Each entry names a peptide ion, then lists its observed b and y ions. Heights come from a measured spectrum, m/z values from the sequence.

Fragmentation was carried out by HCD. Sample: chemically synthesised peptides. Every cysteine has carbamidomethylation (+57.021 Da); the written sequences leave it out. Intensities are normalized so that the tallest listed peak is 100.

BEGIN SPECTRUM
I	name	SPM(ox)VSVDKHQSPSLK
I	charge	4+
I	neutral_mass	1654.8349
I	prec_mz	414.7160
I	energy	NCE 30
mz, RA, label
444.282, 100, y4
147.113, 94, y1
520.280, 69, y9++
431.196, 65, b4
613.330, 57, y11++
398.719, 51, y7++
659.372, 42, y6
185.092, 38, b2
796.431, 37, y7
531.314, 36, y5
462.767, 34, y8++
569.814, 30, y10++
222.644, 27, y4++
260.197, 27, y2
347.229, 27, y3
523.608, 26, y14+++
662.865, 25, y12++
332.127, 17, b3
409.223, 16, y11+++
518.228, 16, b5
563.271, 13, b10++
736.382, 11, y13++
266.160, 7, y5++
347.189, 6, y9+++
375.850, 6, b10+++
442.245, 4, y12+++
499.242, 3, b9++
END SPECTRUM

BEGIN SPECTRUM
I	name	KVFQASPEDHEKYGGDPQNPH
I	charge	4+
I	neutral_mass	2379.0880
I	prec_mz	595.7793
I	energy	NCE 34
mz, RA, label
592.284, 100, y5
156.077, 87, y1
253.130, 87, y2
296.646, 63, y5++
860.372, 30, y15++
573.917, 22, y15+++
367.172, 20, y3
574.335, 20, b5
596.944, 20, b16+++
661.367, 20, b6
689.810, 15, y12++
747.324, 15, y13++
821.354, 15, y8
228.171, 13, b2
503.298, 13, b4
894.913, 13, b16++
939.406, 13, y17++
460.209, 11, y12+++
495.231, 11, y4
903.888, 9, y16++
984.417, 9, y9
252.152, 7, b4++
331.187, 7, b6++
375.239, 7, b3
498.552, 7, y13+++
602.927, 7, y16+++
621.281, 7, y11++
718.315, 7, y19+++
811.845, 7, y14++
837.400, 7, b15++
287.671, 4, b5++
556.760, 4, y10++
629.295, 4, b17+++
634.799, 4, b11++
709.996, 4, b19+++
1002.489, 4, b9
1112.512, 4, y10
1241.555, 4, y11
570.278, 2, b10++
671.982, 2, b18+++
764.332, 2, y7
887.462, 2, b8
END SPECTRUM

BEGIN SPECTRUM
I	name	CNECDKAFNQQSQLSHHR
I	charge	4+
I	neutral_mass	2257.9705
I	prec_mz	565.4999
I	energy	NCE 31
mz, RA, label
536.269, 100, y4
662.306, 65, y16+++
619.292, 62, y15+++
864.443, 62, y7
700.321, 58, y17+++
649.353, 54, y5
691.340, 54, y11++
726.858, 54, y12++
175.119, 50, y1
312.178, 50, y2
617.805, 50, y10++
432.725, 46, y7++
496.755, 42, y8++
275.081, 38, b2
449.237, 38, y3
560.784, 35, y9++
777.411, 35, y6
325.180, 15, y5++
404.123, 15, b3
527.606, 15, y13+++
790.906, 15, y13++
1025.381, 15, b8
570.216, 12, b9++
848.419, 12, y14++
END SPECTRUM

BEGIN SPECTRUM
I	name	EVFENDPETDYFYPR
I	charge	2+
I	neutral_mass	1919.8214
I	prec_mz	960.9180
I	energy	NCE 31
mz, RA, label
1187.537, 100, y9
745.367, 26, y5
272.172, 22, y2
229.118, 18, b2
1416.607, 15, y11
1302.564, 14, y10
435.235, 13, y3
961.441, 13, y7
1090.484, 10, y8
175.119, 8, y1
594.272, 8, y9++
1545.649, 8, y12
582.303, 7, y4
860.394, 7, y6
376.187, 4, b3
1692.718, 2, y13
END SPECTRUM

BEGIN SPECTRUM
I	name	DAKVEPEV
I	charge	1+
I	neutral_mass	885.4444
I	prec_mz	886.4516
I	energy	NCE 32
mz, RA, label
543.277, 100, b5
414.235, 53, b4
344.182, 35, y3
315.166, 21, b3
473.224, 8, y4
247.129, 6, y2
700.388, 5, y6
769.373, 5, b7
771.425, 4, y7
640.330, 3, b6
187.071, 1, b2
END SPECTRUM

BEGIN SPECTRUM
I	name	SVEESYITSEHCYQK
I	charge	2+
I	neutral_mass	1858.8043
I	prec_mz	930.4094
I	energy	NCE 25
mz, RA, label
1052.447, 100, y8
1165.531, 52, y9
837.359, 47, y13++
951.399, 44, y7
735.324, 32, y5
772.838, 27, y12++
598.265, 22, y4
1415.626, 15, y11
708.317, 12, y11++
1328.594, 12, y10
316.150, 10, b3
147.113, 9, y1
445.193, 9, b4
532.225, 8, b5
187.108, 7, b2
END SPECTRUM

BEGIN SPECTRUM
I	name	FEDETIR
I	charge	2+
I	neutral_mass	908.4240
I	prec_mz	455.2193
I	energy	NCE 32
mz, RA, label
633.320, 100, y5
762.363, 49, y6
518.293, 27, y4
175.119, 13, y1
389.251, 13, y3
277.118, 12, b2
288.203, 4, y2
392.145, 3, b3
END SPECTRUM

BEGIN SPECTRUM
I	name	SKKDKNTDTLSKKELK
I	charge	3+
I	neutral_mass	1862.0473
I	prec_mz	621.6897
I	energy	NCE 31
mz, RA, label
824.467, 100, y14++
216.134, 48, b2
260.197, 48, y2
760.420, 48, y13++
732.461, 41, y6
802.442, 41, b7
473.800, 37, y8++
147.113, 30, y1
459.238, 30, b8++
858.978, 30, b15++
566.304, 26, b10++
509.762, 22, b9++
917.469, 22, b8
702.906, 19, y12++
946.593, 19, y8
401.725, 11, b7++
517.334, 11, y4
587.351, 11, b5
645.429, 11, y5
737.915, 11, b13++
344.229, 7, b3
389.239, 7, y3
609.820, 7, b11++
638.859, 7, y11++
673.867, 7, b12++
366.734, 4, y6++
423.276, 4, y7++
1018.516, 4, b9
1162.668, 4, y10
END SPECTRUM

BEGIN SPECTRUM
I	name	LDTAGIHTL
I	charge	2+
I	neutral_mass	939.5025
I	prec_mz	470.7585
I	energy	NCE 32
mz, RA, label
370.208, 100, y3
132.102, 92, y1
229.118, 89, b2
712.399, 80, y7
242.150, 66, y4++
809.415, 57, b8
540.314, 52, y5
827.426, 51, y8
611.351, 40, y6
233.150, 36, y2
330.166, 22, b3
405.211, 11, b8++
END SPECTRUM

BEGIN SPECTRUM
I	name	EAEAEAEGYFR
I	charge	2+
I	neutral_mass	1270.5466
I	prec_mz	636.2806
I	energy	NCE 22
mz, RA, label
742.352, 100, y6
542.272, 71, y4
671.315, 55, y5
201.087, 53, b2
871.394, 51, y7
942.432, 39, y8
330.130, 35, b3
322.187, 25, y2
401.167, 17, b4
530.209, 17, b5
1071.474, 17, y9
536.241, 13, y9++
601.246, 10, b6
175.119, 9, y1
485.251, 9, y3
471.719, 7, y8++
730.289, 7, b7
571.759, 4, y10++
436.201, 2, y7++
787.310, 2, b8
950.374, 2, b9
END SPECTRUM

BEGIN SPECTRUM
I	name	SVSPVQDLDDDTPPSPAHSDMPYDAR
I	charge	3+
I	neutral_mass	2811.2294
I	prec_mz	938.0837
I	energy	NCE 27
mz, RA, label
770.846, 100, y14++
246.156, 51, y2
1107.966, 43, y20++
993.910, 40, y18++
821.370, 32, y15++
1270.056, 32, y23++
187.108, 28, b2
1171.995, 26, y21++
1050.452, 22, y19++
630.277, 19, y11++
936.397, 18, y17++
274.140, 15, b3
752.340, 15, y6
1313.572, 15, y24++
1221.529, 13, y22++
621.299, 10, y5
722.320, 10, y13++
878.883, 10, y16++
1259.547, 10, y11
546.232, 7, y9++
954.399, 7, y8
1540.685, 7, y14
1091.458, 6, y9
371.193, 4, b4
470.261, 4, b5
598.320, 4, b6
867.367, 4, y7
1272.559, 4, b12
175.119, 3, y1
713.346, 3, b7
826.430, 3, b8
1162.495, 3, y10
1346.579, 3, y12
1641.733, 3, y15
673.793, 1, y12++
929.926, 1, b18++
1284.048, 1, b24++
END SPECTRUM